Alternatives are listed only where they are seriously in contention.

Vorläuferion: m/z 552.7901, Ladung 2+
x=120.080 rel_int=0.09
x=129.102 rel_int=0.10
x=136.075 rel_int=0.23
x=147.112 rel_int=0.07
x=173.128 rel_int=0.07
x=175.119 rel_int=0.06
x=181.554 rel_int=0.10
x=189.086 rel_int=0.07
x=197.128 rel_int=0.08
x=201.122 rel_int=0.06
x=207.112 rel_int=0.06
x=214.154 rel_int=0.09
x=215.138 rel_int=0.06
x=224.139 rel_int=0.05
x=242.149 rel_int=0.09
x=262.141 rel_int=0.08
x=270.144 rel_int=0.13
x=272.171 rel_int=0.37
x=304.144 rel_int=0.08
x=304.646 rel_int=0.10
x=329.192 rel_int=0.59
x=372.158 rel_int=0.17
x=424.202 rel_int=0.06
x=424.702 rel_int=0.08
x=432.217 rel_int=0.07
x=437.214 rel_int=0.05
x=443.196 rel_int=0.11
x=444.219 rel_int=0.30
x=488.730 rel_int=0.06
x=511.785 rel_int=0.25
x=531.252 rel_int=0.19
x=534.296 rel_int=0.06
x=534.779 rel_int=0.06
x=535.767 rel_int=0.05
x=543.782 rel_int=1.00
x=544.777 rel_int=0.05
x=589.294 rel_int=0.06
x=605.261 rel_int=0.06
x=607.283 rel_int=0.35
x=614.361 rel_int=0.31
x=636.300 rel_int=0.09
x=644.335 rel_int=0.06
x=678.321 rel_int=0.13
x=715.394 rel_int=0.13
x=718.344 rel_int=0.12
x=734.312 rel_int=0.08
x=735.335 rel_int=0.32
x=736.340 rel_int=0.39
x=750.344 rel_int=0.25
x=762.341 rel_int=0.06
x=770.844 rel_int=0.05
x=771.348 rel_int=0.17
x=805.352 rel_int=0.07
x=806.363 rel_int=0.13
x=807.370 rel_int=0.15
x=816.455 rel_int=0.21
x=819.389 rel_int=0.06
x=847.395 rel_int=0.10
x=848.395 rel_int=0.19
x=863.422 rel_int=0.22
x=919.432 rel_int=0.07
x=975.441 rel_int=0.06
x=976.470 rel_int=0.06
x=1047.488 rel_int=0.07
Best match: QLINNM[+15.9949]LDK
Estimated confidence: moderate, 70%
Assigned peaks:
* 543.782 = parent-H2O++
* 750.344 = y6+
* 863.422 = y7+
* 129.102 = y1-H2O+
* 214.154 = a2+
* 636.300 = y5+
* 242.149 = b2+
* 262.141 = y2+
* 147.112 = y1+
* 432.217 = y7++
* 224.139 = b2-H2O+

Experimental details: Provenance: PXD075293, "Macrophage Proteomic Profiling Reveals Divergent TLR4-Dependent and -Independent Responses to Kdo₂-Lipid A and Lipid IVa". Organism(s): Mus musculus. Immortalized mouse bone-marrow-derived macrophages were stimulated with hexa-acylated Kdo2-lipid A or tetra-acylated lipid IVa extracellularly, by transfection, or by Pam3CSK4 priming followed by transfection (non-canonical inflammasome stimulation), and profiled by label-free proteomics. These runs are a pilot comparing acyloxyacyl hydrolase (AOAH) knockout and wild-type macrophages under double stimulation with Kdo2-lipid A. Sample details: strain: immortalized bone-marrow-derived macrophages (iBMDM); material: cells; genotype: wild type; treatment: Pam3CSK4 priming then transfected Kdo2-lipid A (double stimulation); time: 6 h priming then 24 h transfection. Proteins were subjected to digestion with trypsin. Data were collected with HCD fragmentation on LTQ Orbitrap Elite.